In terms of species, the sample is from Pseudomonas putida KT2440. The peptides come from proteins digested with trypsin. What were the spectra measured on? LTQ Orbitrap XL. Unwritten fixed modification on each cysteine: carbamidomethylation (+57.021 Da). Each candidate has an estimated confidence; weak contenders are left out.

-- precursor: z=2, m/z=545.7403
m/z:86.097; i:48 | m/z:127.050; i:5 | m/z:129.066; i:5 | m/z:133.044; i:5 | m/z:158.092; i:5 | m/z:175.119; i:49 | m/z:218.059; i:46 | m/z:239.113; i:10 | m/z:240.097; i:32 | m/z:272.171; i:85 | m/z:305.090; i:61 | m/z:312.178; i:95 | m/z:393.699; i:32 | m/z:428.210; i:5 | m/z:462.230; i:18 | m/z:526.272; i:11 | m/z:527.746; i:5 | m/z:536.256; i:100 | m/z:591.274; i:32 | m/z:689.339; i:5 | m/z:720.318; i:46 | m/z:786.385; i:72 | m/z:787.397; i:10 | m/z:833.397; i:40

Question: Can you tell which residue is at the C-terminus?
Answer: Arginine, R.

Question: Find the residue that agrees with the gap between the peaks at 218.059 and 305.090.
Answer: With a residue mass of 87.032, serine (S) matches the gap of 87.031.

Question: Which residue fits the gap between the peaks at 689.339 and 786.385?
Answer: The distance between the peaks is 97.046, which fits the residue mass of proline (P), 97.053.

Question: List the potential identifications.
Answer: CGSPYVDHR, probability 99%

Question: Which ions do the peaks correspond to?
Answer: a1 = 133.044 | y1-NH3 = 158.092 | y1 = 175.119 | b2 = 218.059 | b3 = 305.090 | y2 = 312.178 | y6^2+ = 393.699 | y7-H2O^2+ = 428.210 | y4 = 526.272 | y5 = 689.339 | y6 = 786.385
Apparently also in the isolation window: QQLEEESAR [z=2] - y4 = 462.230 | y5 = 591.274 | y6 = 720.318 | y7 = 833.397